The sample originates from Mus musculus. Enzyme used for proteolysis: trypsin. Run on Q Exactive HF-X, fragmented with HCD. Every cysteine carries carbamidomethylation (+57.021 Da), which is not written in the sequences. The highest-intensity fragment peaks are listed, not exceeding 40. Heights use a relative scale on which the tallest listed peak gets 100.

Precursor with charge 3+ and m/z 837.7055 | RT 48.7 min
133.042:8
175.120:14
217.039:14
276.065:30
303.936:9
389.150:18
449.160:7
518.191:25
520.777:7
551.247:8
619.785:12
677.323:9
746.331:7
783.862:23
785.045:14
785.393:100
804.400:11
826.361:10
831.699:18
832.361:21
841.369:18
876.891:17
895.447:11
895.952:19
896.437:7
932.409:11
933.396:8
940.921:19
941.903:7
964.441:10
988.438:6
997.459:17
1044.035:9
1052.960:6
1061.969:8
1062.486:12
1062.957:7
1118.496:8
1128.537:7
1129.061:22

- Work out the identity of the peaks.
  a(1) at 133.042; b(2) at 276.065; b(3) at 389.150; b(4) at 518.191; y(9) 2+ at 551.247; y(10) 2+ at 619.785; y(5) at 677.323; y(12)-H2O 2+ at 746.331; y(13) 2+ at 783.862; p-H2O 3+ at 831.699; y(14)-H2O 2+ at 832.361; y(14) 2+ at 841.369; y(15) 2+ at 876.891; y(16)-NH3 2+ at 932.409; y(16) 2+ at 940.921; y(8) at 964.441; y(17) 2+ at 997.459; y(18) 2+ at 1061.969; b(19) 2+ at 1118.496

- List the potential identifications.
  CDLEIQAN(deam)GRDHHTADLCQEK
How sure: confident, 98%